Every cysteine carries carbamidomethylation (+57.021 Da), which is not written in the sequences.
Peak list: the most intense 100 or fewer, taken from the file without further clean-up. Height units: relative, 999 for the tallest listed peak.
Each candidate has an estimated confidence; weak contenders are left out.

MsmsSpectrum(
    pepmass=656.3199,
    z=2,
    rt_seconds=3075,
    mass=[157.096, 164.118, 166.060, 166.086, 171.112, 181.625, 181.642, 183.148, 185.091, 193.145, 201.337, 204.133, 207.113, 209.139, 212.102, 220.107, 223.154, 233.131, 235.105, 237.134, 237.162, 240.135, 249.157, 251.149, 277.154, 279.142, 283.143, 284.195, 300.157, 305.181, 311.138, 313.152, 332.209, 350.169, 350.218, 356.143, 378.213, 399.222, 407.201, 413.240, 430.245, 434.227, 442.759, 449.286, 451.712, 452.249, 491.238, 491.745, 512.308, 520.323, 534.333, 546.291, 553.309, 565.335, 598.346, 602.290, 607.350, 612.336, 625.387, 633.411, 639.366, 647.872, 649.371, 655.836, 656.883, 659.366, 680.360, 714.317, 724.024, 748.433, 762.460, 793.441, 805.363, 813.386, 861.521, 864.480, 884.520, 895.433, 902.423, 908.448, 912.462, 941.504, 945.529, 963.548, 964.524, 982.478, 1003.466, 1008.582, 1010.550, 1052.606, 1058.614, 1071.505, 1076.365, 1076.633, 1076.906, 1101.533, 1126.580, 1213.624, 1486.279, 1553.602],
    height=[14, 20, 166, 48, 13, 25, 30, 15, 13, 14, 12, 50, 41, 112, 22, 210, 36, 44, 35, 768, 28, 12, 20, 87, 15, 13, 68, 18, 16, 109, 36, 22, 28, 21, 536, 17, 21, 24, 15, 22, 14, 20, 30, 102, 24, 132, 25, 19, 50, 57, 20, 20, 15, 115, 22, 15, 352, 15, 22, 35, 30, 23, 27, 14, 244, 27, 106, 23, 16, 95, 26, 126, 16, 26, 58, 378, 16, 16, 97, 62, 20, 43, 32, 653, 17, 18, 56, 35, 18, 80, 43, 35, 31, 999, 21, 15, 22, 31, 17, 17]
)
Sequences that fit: unassigned
Neutral mass: 1310.625 Da

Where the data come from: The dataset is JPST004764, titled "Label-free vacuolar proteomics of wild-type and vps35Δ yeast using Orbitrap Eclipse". The sample was prepared from Saccharomyces cerevisiae. Conditions of this sample: strain: BY4741; material: isolated vacuoles; genotype: wild type; time: stationary phase. enzyme=trypsin. Spectra were acquired by HCD fragmentation; the instrument was Orbitrap Eclipse.